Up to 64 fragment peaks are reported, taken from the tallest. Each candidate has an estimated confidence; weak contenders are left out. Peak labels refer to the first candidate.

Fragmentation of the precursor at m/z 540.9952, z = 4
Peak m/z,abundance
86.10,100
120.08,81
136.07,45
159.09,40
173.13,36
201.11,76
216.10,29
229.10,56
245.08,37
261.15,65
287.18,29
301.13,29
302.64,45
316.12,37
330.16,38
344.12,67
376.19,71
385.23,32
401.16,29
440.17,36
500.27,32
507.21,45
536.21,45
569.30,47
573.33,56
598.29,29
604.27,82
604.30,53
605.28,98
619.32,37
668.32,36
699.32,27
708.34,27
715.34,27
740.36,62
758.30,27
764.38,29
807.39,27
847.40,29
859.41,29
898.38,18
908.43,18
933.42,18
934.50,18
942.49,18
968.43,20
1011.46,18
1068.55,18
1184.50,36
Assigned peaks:
261.15 → y2+ +NK
507.21 → y4+ +MD
604.27 → y5+ +P
302.64 → y5++
440.17 → b3+ +EYF
758.30 → b7+
536.21 → b5-H2O+
1184.50 → b11-H2O+
330.16 → int. ESI
344.12 → int. PMD
86.10 → L/I immonium
120.08 → F immonium
136.07 → Y immonium
Plausible peptides: {"EYFGGFGEVESIELPMDNK": "strong, 90%"}
PTMs: none
Elemental formula: C97H141N21O33S
Calculated mass: 2159.9721 Da
Intensity explained: 35%
Bond coverage: 5 of 18
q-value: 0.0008
From protein: Heterogeneous nuclear ribonucleoprotein D0 (HNRNPD, Q14103)
Protein positions: 200-218
Taxon: Homo sapiens

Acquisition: The sample analysed here came from Homo sapiens. The sample: strain: 201B7 induced pluripotent stem cell line (passage 32); material: cell lysate tryptic digest. Proteolysis: trypsin. Which instrument? TripleTOF 5600.